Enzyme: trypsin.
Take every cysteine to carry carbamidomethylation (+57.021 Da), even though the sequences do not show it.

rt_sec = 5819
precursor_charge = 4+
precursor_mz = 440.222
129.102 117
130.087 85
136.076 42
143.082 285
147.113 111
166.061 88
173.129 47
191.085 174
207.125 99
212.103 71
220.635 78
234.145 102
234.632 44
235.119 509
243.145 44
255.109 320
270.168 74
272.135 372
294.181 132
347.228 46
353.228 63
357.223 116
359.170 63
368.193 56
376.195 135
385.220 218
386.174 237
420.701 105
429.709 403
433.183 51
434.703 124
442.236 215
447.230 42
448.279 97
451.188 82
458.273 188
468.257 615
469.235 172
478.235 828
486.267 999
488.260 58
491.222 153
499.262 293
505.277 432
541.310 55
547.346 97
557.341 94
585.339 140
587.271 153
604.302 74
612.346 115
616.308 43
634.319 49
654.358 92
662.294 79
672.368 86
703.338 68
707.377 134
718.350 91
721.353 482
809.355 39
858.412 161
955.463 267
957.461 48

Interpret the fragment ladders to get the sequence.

The precursor at m/z 440.222, charge 4+, has a neutral mass of 1756.859 Da.

y series, reading in from the C-terminus, initial value water plus a proton (19.018):
y1 147.113: +128.095 = K
y2 294.181: +147.068 = F
y4 505.277: +211.096 = possibly N + P
y5 634.319: +129.042 = E
y6 721.353: +87.034 = S
y7 858.412: +137.059 = H
y8 955.463: +97.051 = P
Last y ion to whole peptide (MH+): 802.40 = a stretch of undetermined residues

b ions in order from the N-terminus, measured from a proton (1.007):
b2 272.135: +271.128 = possibly D + R
b3 385.220: +113.085 = L/I
b4 486.267: +101.047 = T
b5 585.339: +99.072 = V
b6 672.368: +87.029 = S

The complement of y 955.463 lies 131.04 from b 672.368: M

That gives [271.128]LTVSMPHSE[211.096]FK; these steps do not settle the rest. Read L as L or I.

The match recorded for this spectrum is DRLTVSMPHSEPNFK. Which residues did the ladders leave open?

- DR: calculated 271.128, observed 271.128
- PN: calculated 211.096, observed 211.096
The whole peptide comes to 1756.857 Da, against 1756.859 measured.

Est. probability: 0.99
Ions assigned: y1-H2O (129.102); y1-NH3 (130.087); y1 (147.113); internal PH-CO (207.125); internal PN (212.103); b4-H2O²⁺ (234.632); internal PH (235.119); b2-NH3 (255.109); b2 (272.135); y2 (294.181); a3 (357.223); internal PNF (359.170); b3-NH3 (368.193); b3 (385.220); y7-H2O²⁺ (420.701); y7²⁺ (429.709); a4 (458.273); b4-H2O (468.257); y8²⁺ (478.235); b4 (486.267); y4 (505.277); a5 (557.341); b5 (585.339); y10²⁺ (587.271); y5-H2O (616.308); y5 (634.319); b6-H2O (654.358); internal PHSEPN (662.294); b6 (672.368); y6-H2O (703.338); y6 (721.353); y7 (858.412); y8 (955.463)